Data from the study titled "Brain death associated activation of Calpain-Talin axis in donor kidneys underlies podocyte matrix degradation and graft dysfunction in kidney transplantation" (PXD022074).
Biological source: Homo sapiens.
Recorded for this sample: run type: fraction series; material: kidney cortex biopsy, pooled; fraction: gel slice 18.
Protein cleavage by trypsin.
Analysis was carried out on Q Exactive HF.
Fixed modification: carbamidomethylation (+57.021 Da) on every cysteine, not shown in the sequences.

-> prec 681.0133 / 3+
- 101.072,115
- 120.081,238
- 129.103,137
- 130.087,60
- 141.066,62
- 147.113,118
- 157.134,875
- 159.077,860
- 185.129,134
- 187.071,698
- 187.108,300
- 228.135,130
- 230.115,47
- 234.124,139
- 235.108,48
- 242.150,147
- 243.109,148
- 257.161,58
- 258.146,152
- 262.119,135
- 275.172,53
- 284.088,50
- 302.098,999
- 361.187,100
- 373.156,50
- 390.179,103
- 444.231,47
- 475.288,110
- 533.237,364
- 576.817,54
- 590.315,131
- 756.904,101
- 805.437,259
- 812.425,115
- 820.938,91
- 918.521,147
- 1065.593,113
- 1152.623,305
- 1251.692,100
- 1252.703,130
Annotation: 147.113 y1+ | 275.172 y2+ | 475.288 y4+ | 590.315 y5+ | 805.437 y7+ | 918.521 y8+ | 1065.593 y9+ | 1152.623 y10+ | 576.817 y10++ | 1251.692 y11+ | 756.904 y13++ | 820.938 y14++ | 187.071 b2+ | 302.098 b3+ | 129.103 y1-H2O+ | 130.087 y1-NH3+ | 257.161 y2-H2O+ | 258.146 y2-NH3+ | 812.425 y14-NH3++ | 284.088 b3-H2O+ | 159.077 a2+ | 187.108 int VS | 228.135 int VQ | 234.124 int NF-CO | 235.108 int SF | 242.150 int IQ | 243.109 int QN | 262.119 int NF | 361.187 int NFV | 390.179 int QNF | 101.072 Imm-Q | 120.081 Imm-F | 1252.703 y11+ 13C
Peptide: DADVQNFVSFISKDSIQK, probability 99%
Chemical formula: C90H141N23O31
Monoisotopic mass: 2040.0164 Da
Error: +0.8 ppm
Share of listed intensity explained: 80%
Cleavages seen: 13 of 17
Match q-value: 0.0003
Protein match: Enoyl-CoA delta isomerase 1, mitochondrial (ECI1, P42126)
Location: 271-288
Protein's organism: Homo sapiens
Observed mass: 2040.018 Da
Order not shown by the fragments: D1-A2, N6-F7, S12-K13, S15-I16